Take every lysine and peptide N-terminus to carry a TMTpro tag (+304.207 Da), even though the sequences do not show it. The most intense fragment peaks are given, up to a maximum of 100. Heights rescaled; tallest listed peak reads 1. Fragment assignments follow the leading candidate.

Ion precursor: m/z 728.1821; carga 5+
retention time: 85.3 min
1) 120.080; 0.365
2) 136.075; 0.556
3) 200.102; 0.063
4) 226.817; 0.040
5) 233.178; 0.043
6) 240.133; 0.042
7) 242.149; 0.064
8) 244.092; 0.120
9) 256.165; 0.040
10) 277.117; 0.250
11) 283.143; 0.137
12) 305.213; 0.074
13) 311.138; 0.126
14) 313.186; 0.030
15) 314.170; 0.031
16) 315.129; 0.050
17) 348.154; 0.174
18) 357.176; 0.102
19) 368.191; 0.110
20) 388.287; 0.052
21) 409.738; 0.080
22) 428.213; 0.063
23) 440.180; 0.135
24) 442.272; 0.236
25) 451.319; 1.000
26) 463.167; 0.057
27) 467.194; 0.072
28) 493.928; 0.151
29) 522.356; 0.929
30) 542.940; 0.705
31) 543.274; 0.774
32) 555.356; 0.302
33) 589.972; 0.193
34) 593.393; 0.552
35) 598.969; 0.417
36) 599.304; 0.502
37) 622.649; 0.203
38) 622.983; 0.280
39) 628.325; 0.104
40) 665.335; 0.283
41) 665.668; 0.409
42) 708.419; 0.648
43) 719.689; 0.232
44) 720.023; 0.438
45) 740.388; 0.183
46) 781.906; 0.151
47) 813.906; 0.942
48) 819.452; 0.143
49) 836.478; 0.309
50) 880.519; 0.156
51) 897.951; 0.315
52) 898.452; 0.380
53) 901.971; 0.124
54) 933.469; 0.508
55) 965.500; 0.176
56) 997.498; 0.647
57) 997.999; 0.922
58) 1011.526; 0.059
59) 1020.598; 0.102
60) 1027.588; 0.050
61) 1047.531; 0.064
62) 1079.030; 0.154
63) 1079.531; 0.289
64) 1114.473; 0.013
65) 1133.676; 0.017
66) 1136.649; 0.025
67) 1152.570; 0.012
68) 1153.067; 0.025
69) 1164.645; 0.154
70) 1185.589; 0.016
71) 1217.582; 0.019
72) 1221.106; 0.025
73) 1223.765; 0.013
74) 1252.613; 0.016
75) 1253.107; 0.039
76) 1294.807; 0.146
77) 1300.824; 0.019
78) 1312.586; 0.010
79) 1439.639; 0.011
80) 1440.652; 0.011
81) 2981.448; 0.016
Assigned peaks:
y1 +K	451.319
y2 +A	522.356
y3 +A	593.393
y4 +D	708.419
y5 +Q	836.478
y7 +AL	1020.598
y8 +I	1133.676
b1 +H	442.272
b2 +L	555.356
b5 +PLD	880.519
b6 +F	1027.588
b7 +H	1164.645
b10++ +PM(+15.99)A	740.388
b10+++	493.928
b11++ +M(+15.99)	813.906
b11+++	542.940
b13++ +PA	897.951
b13+++	598.969
b14++ +A	933.469
b14+++	622.649
b15++ +Q	997.498
b15+++	665.335
b16++ +Y	1079.030
b16+++	719.689
b17++ +F	1152.570
b19++ +EA	1252.613
y5-NH3	819.452
y5-H2O++	409.738
a7	1136.649
int(AQ)	200.102
int(PAA)	240.133
int(LQ)	242.149
int(QD)	244.092
int(AIA)	256.165
int(FE)	277.117
int(YF-CO)	283.143
int(YF)	311.138
int(ALQ)	313.186
int(EAI)	314.170
int(QDA)	315.129
int(FEA)	348.154
int(LQD)	357.176
int(PAAQ)	368.191
int(ALQD)	428.213
int(YFE)	440.180
int(PM(+15.99)AM(+15.99))	463.167
imm(F)	120.080
imm(Y)	136.075
tag ion	305.213
b11+++ iso1	543.274
b13+++ iso1	599.304
b14+++ iso1	622.983
b15+++ iso1	665.668
b16+++ iso1	720.023
b13++ iso1	898.452
b15++ iso1	997.999
b16++ iso1	1079.531
b17++ iso1	1153.067
b19++ iso1	1253.107
Putative peptide: HLPLDFHPM(+15.99)AM(+15.99)PAAQYFEAIALQDAAK
Reliability: high, 99%
Mods: oxidation on M9 and oxidation on M11; Theoretical neutral mass: 3635.8766 Da; Source protein: Disulfide interchange protein (Bd0789, Q6MPQ8); Protein's organism: Bdellovibrio bacteriovorus; Observed mass: 3635.874 Da; Residues the ladder does not order: P3-D5, P8-A10, P12-A13, E18-A19, A21-L22

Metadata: The sample analysed here came from Bdellovibrio bacteriovorus HD100. Sample details: strain: HD100 and K-12 MG1655; material: cell pellet; genotype: wild type; medium: Ca/HEPES buffer. The protease used was trypsin. Data acquired on Orbitrap Fusion Lumos.